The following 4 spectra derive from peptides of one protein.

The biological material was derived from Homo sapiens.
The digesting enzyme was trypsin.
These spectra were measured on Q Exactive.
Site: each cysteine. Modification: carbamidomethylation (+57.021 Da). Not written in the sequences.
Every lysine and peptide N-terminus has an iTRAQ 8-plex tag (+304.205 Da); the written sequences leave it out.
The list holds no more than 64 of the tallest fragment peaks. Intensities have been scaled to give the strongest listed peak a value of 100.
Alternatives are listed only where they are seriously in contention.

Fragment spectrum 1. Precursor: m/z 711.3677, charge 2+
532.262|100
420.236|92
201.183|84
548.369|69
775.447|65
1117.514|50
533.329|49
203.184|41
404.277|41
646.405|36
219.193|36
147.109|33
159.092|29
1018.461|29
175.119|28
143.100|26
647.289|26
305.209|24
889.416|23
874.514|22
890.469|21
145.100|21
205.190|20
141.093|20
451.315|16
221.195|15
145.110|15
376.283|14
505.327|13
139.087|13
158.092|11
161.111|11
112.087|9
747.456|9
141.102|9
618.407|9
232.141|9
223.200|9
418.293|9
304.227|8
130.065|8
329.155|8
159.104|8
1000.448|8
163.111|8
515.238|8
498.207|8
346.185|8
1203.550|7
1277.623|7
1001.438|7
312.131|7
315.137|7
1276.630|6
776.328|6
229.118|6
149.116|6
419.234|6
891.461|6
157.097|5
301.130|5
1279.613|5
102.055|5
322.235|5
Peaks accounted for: y1 175.119; y2 232.141; y3 346.185; y4 532.262; y5 647.289; y6 776.328; y7 889.416; y8 1018.461; b1 404.277; b2 533.329; b3 646.405; b4 775.447; b5 890.469; y1-NH3 158.092; y3-NH3 329.155; y4-NH3 515.238; y5-H2O²⁺ 315.137; y8-H2O 1000.448; y8-NH3 1001.438; a1 376.283; a2 505.327; a3 618.407; a4 747.456; WN internal 301.130; imm E 102.055; imm R-NH3 112.087; imm W 159.092
Candidate peptides:
  VELEDWNGR: near certain, 99%

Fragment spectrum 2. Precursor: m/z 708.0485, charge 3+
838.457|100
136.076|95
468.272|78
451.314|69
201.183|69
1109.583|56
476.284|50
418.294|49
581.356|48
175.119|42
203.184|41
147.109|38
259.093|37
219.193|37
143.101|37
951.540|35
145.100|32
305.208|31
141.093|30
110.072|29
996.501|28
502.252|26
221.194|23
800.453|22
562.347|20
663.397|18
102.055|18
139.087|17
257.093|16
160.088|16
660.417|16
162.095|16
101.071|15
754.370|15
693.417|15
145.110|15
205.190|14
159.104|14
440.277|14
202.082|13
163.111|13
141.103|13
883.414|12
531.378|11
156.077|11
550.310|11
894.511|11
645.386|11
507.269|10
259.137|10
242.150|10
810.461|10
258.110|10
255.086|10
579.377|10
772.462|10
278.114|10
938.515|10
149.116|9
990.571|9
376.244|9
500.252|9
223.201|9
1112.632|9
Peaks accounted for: y1 451.314; y2 579.377; y3 693.417; b1 468.272; b2 581.356; b4 838.457; b5 951.540; y2-NH3 562.347; a1 440.277; a4 810.461; imm Q 101.071; imm E 102.055; imm Y 136.076; tag ion 305.208
Candidate peptides:
  YLQEIYNSNNQK: near certain, 99%

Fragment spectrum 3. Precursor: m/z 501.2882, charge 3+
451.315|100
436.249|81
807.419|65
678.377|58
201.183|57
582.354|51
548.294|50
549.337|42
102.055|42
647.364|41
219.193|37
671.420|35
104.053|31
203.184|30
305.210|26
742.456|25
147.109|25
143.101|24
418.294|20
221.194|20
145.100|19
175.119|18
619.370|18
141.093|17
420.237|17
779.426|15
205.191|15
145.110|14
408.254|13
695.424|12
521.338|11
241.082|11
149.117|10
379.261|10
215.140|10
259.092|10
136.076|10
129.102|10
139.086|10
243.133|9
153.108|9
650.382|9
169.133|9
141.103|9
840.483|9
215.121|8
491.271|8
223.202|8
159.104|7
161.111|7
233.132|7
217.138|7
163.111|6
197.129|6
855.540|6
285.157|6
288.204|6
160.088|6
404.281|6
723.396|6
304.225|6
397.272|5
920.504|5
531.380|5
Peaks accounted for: y1 451.315; y2 582.354; b1 436.249; b2 549.337; b3 678.377; b4 807.419; b5 920.504; a1 408.254; a2 521.338; a3 650.382; a4 779.426; imm E 102.055; imm M 104.053; tag ion 305.210
Candidate peptides:
  MLEEIMK: near certain, 98%
Probably co-isolated: DAGVIAGLNVLR, 3+, precursor 501.30. Ions: y1 175.119; y2 288.204; b2 491.271; b3 548.294; b4 647.364; y6 671.420; y7 742.456; y8 855.540

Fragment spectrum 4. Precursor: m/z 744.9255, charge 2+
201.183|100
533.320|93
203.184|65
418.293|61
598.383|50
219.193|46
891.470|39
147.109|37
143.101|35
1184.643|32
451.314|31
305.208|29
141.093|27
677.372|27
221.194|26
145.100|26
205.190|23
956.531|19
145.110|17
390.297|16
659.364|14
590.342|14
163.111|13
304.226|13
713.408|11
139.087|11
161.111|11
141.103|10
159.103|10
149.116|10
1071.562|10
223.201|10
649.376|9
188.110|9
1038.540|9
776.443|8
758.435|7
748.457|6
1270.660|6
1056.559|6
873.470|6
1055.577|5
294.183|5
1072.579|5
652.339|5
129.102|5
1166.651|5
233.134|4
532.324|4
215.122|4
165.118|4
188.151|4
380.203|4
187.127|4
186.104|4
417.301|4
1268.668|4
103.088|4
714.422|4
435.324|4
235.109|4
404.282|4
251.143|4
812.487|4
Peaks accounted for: y1 451.314; y2 598.383; y3 713.408; y4 812.487; y6 956.531; y7 1071.562; b1 418.293; b2 533.320; b3 590.342; b4 677.372; b5 776.443; b6 891.470; b7 1038.540; b4-H2O 659.364; b5-H2O 758.435; b6-H2O 873.470; a1 390.297; a4 649.376
Candidate peptides:
  LDGSVDFK: near certain, 99%

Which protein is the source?
Fibrinogen gamma chain (FGG, P02679).

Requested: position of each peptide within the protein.
MLEEIMK (115-121), YLQEIYNSNNQK (135-146), LDGSVDFK (224-231), VELEDWNGR (274-282).

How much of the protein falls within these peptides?
Together they cover 36 out of 453 residues (8%).